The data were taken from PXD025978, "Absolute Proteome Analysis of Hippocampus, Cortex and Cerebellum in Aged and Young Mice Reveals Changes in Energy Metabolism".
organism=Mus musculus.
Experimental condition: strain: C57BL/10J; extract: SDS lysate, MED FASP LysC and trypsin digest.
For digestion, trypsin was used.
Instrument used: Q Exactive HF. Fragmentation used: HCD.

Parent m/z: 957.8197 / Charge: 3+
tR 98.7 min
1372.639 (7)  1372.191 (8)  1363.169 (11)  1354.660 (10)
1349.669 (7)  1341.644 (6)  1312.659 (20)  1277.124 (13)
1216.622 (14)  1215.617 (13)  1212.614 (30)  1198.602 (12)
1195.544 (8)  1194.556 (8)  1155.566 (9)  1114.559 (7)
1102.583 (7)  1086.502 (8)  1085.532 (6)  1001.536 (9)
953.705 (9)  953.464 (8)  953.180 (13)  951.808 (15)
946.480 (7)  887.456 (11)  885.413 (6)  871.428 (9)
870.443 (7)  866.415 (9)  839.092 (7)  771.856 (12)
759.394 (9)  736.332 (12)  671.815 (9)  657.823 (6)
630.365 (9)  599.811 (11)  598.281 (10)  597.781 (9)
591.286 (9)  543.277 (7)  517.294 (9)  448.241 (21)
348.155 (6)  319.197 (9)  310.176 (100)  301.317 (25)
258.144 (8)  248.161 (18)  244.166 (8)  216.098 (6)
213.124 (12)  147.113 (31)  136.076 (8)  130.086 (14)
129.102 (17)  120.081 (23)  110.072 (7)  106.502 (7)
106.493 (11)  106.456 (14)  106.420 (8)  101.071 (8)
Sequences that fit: {"LQDIQRAMELLSACQGPARNIDEATK": 0.90}
Elemental formula: C119H203N37O41S2; Share of listed intensity explained: 36%; Bond coverage: 8 of 25; Source protein: Glycylpeptide N-tetradecanoyltransferase 2 (Nmt2, O70311); Taxon: Mus musculus; Measured neutral mass: 2870.437 Da; Order taken from the database: L1-D3, I4-E9, L11-A18, R19-D22
What each peak is: y1 at 147.113, b22++ at 1212.614, y4 at 448.241, b24++ at 1312.659, y2 at 248.161, y1-H2O at 129.102, p-H2O+++ at 951.808, y1-NH3 at 130.086, b23++ at 1277.124, b10 at 1198.602, y15-H2O++ at 771.856, b25++ at 1363.169, b10++ at 599.811, b25-NH3++ at 1354.660, y3 at 319.197, Imm-Q at 101.071, y23+++ at 839.092, b9++ at 543.277, b16-H2O++ at 870.443, y8 at 946.480, b9 at 1085.532